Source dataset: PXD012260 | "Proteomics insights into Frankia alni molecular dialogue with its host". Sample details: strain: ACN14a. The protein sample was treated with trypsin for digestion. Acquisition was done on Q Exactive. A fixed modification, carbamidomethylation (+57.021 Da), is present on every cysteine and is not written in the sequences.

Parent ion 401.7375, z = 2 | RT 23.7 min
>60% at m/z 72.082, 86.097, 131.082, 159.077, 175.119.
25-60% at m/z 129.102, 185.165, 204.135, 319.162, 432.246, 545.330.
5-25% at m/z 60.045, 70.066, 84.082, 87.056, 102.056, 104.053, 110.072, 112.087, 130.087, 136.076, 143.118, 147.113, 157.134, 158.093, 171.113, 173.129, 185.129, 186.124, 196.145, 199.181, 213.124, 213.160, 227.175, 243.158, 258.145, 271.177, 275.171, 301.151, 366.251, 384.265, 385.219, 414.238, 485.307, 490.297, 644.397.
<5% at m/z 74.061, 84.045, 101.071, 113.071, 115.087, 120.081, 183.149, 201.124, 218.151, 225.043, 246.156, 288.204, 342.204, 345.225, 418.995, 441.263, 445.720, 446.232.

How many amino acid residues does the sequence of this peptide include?
8 amino acid residues.

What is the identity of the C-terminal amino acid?
Lysine, symbol K.

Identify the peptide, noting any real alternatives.
1. SAVIIDGK | 99%

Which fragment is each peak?
a1 60.045 | immonium V 72.082 | immonium K-NH3 84.082 | immonium L/I 86.097 | y1-H2O 129.102 | y1-NH3 130.087 | a2 131.082 | internal AV-CO 143.118 | y1 147.113 | b2 159.077 | internal AV 171.113 | internal VI-CO 185.165 | y2-H2O 186.124 | internal II-CO 199.181 | y2 204.135 | internal VI 213.160 | internal II 227.175 | b3 258.145 | y3-H2O 301.151 | y3 319.162 | internal IID 342.204 | y4-H2O 414.238 | y4 432.246 | y5 545.330 | y6 644.397

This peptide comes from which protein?
Bifunctional protein FolD 2 (folD2, Q0RI14), residues 2 to 9.

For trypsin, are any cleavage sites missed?
None present.